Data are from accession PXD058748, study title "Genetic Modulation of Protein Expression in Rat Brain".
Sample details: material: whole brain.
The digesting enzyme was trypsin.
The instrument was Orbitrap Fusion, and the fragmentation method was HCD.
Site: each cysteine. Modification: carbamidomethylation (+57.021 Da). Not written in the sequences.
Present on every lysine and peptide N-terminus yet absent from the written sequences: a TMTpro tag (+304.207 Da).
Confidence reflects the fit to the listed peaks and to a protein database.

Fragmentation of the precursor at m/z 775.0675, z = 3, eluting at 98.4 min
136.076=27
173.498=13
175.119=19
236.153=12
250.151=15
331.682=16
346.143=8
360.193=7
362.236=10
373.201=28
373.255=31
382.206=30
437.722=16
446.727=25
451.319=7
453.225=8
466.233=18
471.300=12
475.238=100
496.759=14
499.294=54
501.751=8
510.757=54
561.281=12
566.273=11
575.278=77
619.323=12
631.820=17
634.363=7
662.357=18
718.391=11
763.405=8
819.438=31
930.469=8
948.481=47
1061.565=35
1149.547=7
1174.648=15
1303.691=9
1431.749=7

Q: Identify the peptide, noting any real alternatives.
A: GHYTEGAELIETVMDVVR
Probability correct: 0.99
Competing matches: none

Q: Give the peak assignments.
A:
175.12	y1
373.26	y3
619.32	y5
718.39	y6
819.44	y7
948.48	y8
1061.57	y9
1174.65	y10
1303.69	y11
1431.75	y13
362.24	b1
499.29	b2
250.15	b2++
662.36	b3
331.68	b3++
763.41	b4
382.21	b4++
446.73	b5++
475.24	b6++
510.76	b7++
1149.55	b8
575.28	b8++
631.82	b9++
930.47	y8-H2O
373.20	b4-H2O++
437.72	b5-H2O++
466.23	b6-H2O++
501.75	b7-H2O++
566.27	b8-H2O++
471.30	a2
634.36	a3
346.14	internal-VMD
136.08	imm. Y

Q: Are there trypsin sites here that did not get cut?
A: Zero missed sites.

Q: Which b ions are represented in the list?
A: b1, b2, b3, b4, b5, b6, b7, b8 and b9.